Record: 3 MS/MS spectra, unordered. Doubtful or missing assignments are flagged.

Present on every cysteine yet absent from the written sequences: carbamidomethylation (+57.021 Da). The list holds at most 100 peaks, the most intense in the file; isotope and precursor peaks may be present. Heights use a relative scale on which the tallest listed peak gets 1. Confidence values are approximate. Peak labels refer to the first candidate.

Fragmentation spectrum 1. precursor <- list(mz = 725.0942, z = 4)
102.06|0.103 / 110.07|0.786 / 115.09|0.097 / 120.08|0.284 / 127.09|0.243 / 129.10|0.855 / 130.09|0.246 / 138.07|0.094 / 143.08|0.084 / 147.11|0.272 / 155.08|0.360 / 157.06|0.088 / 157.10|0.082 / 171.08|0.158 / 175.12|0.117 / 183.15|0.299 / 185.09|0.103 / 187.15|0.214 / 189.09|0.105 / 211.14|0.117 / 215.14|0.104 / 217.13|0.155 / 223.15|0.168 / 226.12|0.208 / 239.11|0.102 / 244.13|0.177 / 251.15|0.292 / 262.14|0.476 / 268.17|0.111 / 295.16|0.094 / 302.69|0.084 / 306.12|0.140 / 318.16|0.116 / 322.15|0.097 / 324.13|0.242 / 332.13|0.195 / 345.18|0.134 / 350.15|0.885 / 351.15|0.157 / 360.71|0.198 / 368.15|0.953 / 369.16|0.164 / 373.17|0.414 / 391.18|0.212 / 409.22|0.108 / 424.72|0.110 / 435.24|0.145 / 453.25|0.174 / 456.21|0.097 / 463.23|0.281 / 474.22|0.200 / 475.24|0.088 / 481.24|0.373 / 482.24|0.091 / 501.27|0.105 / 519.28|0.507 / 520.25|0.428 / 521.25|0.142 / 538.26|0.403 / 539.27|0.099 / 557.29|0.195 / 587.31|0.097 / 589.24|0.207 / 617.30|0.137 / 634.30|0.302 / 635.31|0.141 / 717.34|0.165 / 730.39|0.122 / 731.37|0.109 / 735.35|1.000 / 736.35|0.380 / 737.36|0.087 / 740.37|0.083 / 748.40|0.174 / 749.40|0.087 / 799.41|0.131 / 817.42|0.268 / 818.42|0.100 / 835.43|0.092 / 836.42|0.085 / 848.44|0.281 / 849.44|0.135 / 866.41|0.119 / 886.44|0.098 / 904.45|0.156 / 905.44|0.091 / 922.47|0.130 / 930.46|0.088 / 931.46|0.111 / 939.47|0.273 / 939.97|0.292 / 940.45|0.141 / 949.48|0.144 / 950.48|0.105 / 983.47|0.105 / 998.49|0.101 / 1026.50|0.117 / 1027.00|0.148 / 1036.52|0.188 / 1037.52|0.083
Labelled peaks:
147.11 y1
262.14 y2
391.18 y3
519.28 y4
634.30 y5
735.35 y6
848.44 y7
424.72 y7++
949.48 y8
1036.52 y9
368.15 b3
481.24 b4
538.26 b5
318.16 b6++
748.40 b7
835.43 b8
922.47 b9
129.10 y1-H2O
130.09 y1-NH3
244.13 y2-H2O
373.17 y3-H2O
501.27 y4-H2O
717.34 y6-H2O
939.47 y17-H3PO4++
1026.50 y19-H3PO4++
350.15 b3-H2O
463.23 b4-H2O
520.25 b5-H2O
617.30 b6-H2O
730.39 b7-H2O
817.42 b8-H2O
409.22 b8-H2O++
904.45 b9-H2O
102.06 a1
453.25 a4
127.09 internal GP-CO
155.08 internal GP
157.10 internal SP-CO
171.08 internal ST-H2O
183.15 internal PL-CO
185.09 internal SP
187.15 internal TI-CO
189.09 internal ST
211.14 internal PL
215.14 internal TI
223.15 internal HL-CO
239.11 internal TH
251.15 internal HL
268.17 internal LGP
345.18 internal TDK
474.22 internal TDKE
110.07 Imm-H
120.08 Imm-F
351.15 b3-H2O isotope
369.16 b3 isotope
482.24 b4 isotope
521.25 b5-H2O isotope
539.27 b5 isotope
635.31 y5 isotope
736.35 y6 isotope
737.36 y6 2nd isotope
749.40 b7 isotope
818.42 b8-H2O isotope
849.44 y7 isotope
939.97 y17-H3PO4++ isotope
1027.00 y19-H3PO4++ isotope
1037.52 y9 isotope
Matches:
  ETHLGPLSSPFSRS(ph)PSTSTITDKEDK (0.65)
  ETHLGPLSSPFS(ph)RSPSTSTITDKEDK (0.15)
  ETHLGPLSSPFSRSPS(ph)TSTITDKEDK (0.10)
  ETHLGPLSSPFSRSPST(ph)STITDKEDK (0.05)
Positional isomers that this scan does not fully resolve.
Protein match: non-specific serine/threonine protein kinase (stk-50, Q7RVX6)
Protein positions: 11-36

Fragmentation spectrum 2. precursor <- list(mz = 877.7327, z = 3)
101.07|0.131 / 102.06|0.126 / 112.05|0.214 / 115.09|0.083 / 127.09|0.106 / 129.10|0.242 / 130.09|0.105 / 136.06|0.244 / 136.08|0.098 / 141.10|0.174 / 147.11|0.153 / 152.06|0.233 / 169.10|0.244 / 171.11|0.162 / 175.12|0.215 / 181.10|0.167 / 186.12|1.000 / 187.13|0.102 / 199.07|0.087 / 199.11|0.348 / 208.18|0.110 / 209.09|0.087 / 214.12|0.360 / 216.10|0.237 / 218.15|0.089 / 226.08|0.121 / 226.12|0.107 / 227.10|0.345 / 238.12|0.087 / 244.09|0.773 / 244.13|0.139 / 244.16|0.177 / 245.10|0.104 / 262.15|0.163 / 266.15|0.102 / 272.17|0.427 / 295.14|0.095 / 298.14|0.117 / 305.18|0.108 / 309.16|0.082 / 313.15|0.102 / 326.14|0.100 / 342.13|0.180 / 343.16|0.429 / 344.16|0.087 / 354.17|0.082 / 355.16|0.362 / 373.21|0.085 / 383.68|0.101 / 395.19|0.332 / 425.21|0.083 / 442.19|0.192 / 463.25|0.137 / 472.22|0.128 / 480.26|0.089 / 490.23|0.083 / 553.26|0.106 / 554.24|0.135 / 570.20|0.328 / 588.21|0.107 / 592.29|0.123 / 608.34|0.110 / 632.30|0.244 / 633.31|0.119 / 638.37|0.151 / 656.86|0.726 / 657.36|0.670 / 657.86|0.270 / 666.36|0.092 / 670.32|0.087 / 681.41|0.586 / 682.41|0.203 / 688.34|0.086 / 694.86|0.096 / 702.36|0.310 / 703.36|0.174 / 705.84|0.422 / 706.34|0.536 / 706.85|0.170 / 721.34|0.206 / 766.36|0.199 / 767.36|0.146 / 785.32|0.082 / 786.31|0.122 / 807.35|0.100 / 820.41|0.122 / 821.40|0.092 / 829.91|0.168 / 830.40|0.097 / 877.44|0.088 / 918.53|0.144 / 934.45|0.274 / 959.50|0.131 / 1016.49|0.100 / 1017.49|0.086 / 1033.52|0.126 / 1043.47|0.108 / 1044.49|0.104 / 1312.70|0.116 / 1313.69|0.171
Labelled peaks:
147.11 y1
218.15 y2
305.18 y3
463.25 y5
592.29 y6
721.34 y7
820.41 y8
934.45 y9
1033.52 y10
226.12 b2
129.10 y1-H2O
130.09 y1-NH3
1016.49 y10-NH3
209.09 b2-NH3
309.16 b3-H3PO4
588.21 b5-NH3
785.32 b7-H2O
786.31 b7-NH3
101.07 a1
102.06 Imm-E
1017.49 y10-NH3 isotope
Matches:
  QPT(ph)PTPTPEQPTNEVNVEESASAK (0.75)
  QPTPT(ph)PTPEQPTNEVNVEESASAK (0.15)
Positional isomers that this scan does not fully resolve.
Protein match: tRNA pseudouridine(55) synthase (NCU04153, Q1K7K6)
Protein positions: 458-481

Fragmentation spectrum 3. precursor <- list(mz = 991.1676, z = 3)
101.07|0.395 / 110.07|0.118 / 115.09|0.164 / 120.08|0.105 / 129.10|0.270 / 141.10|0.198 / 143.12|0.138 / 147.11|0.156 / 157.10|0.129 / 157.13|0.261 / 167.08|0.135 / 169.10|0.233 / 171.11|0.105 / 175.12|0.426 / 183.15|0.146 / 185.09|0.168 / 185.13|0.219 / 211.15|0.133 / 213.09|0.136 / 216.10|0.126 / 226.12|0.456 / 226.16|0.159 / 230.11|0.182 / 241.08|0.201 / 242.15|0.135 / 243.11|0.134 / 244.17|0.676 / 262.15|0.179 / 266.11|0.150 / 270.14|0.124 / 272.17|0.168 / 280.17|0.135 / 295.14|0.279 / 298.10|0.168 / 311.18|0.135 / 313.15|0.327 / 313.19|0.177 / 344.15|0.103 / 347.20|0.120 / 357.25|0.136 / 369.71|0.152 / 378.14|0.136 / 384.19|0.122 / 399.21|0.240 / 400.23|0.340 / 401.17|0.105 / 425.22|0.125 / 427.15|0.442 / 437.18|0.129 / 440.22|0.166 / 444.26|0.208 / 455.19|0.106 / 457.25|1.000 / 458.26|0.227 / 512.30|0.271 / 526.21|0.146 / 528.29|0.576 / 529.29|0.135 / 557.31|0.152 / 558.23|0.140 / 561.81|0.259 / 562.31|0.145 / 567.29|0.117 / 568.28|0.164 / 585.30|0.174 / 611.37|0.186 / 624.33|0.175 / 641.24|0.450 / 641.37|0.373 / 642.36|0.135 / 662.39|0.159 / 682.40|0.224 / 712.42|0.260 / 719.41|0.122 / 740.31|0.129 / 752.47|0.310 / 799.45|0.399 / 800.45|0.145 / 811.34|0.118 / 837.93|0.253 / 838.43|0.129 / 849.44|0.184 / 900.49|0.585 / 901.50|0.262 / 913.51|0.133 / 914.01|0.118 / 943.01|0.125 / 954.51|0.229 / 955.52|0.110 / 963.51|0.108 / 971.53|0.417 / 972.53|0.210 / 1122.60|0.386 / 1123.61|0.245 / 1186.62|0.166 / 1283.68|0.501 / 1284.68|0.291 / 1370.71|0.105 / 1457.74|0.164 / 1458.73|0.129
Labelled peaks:
175.12 y1
400.23 y4
457.25 y5
528.29 y6
641.37 y7
712.42 y8
799.45 y9
900.49 y10
971.53 y11
1186.62 y13
1283.68 y14
1370.71 y15
1457.74 y16
185.13 b2
313.19 b3
585.30 b6
440.22 y5-NH3
954.51 y11-NH3
567.29 b6-H2O
568.28 b6-NH3
157.13 a2
557.31 a6
226.12 internal AGP
242.15 internal LAG
295.14 internal PSQ-H2O
313.15 internal PSQ
378.14 internal PLS(ph)
101.07 Imm-Q
458.26 y5 isotope
529.29 y6 isotope
800.45 y9 isotope
901.50 y10 isotope
955.52 y11-NH3 isotope
972.53 y11 isotope
1284.68 y14 isotope
1458.73 y16 isotope
Matches:
  AIQNGTPLS(ph)PTLAGISSPSQATSALAGPGAR (0.85)
  AIQNGTPLSPT(ph)LAGISSPSQATSALAGPGAR (0.10)
Positional isomers that this scan does not fully resolve.
Calculated monoisotopic mass: 2970.4812 Da
Share of listed intensity explained: 47%
Bonds covered: 16 of 30
Protein match: HLH transcription factor (NCU02724, V5IQI9)
Protein positions: 327-357

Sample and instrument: The biological source of the sample is Neurospora crassa. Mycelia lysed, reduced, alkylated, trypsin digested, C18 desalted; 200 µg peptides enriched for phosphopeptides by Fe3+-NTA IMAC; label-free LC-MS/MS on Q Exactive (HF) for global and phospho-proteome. Enzyme: trypsin.